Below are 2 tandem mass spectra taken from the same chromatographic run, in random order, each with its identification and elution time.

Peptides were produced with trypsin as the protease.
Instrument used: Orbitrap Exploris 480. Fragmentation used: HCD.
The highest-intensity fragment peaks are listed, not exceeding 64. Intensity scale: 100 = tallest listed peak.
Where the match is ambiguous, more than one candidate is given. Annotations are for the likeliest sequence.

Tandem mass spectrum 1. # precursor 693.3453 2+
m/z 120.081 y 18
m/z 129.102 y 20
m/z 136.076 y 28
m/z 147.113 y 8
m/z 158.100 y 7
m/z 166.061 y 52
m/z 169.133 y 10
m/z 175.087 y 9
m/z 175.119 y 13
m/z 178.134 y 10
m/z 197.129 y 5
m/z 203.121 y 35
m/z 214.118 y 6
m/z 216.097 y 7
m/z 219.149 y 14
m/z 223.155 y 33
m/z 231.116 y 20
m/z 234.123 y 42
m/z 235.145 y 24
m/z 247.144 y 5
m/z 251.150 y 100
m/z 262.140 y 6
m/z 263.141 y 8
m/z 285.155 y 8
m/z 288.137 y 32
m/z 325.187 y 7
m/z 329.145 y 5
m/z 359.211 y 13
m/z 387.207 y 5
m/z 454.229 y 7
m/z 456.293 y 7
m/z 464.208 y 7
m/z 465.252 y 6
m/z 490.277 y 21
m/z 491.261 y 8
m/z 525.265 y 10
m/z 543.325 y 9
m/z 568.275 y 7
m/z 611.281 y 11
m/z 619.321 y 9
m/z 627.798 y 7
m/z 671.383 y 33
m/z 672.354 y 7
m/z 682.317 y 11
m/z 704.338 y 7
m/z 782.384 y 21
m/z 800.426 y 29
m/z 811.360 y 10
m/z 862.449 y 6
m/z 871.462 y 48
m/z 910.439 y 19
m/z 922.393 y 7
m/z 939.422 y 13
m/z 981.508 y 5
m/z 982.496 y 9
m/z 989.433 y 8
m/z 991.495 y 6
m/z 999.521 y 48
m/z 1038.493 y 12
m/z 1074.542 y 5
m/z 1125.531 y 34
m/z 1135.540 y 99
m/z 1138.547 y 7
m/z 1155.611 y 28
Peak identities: 120.081 = Imm-F, 129.102 = y1-H2O, 147.113 = y1, 223.155 = a2, 251.150 = b2, 262.140 = y2, 325.187 = internal PVQ, 329.145 = internal QEA, 454.229 = internal PVQE, 464.208 = y3, 525.265 = internal PVQEA, 568.275 = y9^2, 611.281 = y4, 627.798 = y10-H2O^2, 682.317 = y5, 811.360 = y6, 922.393 = y7-NH3, 939.422 = y7, 1038.493 = y8, 1135.540 = y9
Top hit: LHPVQEAFW[+15.9949]DK, highly likely
tR = 35.7 min

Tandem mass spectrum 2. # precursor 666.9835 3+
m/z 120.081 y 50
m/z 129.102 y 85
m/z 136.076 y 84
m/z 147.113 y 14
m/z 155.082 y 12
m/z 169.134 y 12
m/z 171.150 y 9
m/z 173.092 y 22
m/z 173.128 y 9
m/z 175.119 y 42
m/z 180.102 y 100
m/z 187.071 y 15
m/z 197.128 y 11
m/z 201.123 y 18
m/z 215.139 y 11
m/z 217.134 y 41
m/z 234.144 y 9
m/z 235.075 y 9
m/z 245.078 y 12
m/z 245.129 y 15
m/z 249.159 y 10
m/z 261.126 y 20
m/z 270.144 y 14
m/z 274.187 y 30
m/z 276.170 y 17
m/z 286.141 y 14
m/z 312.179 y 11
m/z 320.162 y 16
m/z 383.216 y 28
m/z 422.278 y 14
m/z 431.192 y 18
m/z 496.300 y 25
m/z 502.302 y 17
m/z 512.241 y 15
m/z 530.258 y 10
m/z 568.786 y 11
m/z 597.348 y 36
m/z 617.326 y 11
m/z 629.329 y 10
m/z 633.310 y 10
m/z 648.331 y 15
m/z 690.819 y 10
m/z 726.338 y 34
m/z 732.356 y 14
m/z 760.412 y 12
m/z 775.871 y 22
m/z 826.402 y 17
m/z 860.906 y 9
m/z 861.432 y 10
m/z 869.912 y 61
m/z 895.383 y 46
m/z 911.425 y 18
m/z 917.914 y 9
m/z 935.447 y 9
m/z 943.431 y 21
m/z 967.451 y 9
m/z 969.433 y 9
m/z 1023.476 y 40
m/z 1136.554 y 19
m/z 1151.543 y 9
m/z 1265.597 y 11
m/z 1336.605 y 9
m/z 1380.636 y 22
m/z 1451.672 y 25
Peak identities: 173.128 = internal TV-CO, 175.119 = y1, 187.071 = internal AD, 197.128 = b2-CH4SO, 201.123 = internal TV, 235.075 = internal M[+15.9949]S, 245.078 = internal DE, 261.126 = b2, 274.187 = y2, 286.141 = internal VAD, 320.162 = a3, 431.192 = b4-H2O, 502.302 = y4, 512.241 = y8^2, 530.258 = b5-H2O, 568.786 = y9^2, 617.326 = y5, 633.310 = y10^2, 690.819 = y11^2, 726.338 = y12^2, 732.356 = y6, 775.871 = y13^2, 826.402 = y14^2, 860.906 = y15-H2O^2, 869.912 = y15^2, 895.383 = y7, 911.425 = y16-CH4SO^2, 943.431 = y16^2, 1023.476 = y8, 1136.554 = y9, 1265.597 = y10, 1380.636 = y11, 1451.672 = y12
Top hit: IM[+15.9949]STVADELKM[+31.9898]DDVEVR, highly likely
tR = 42.5 min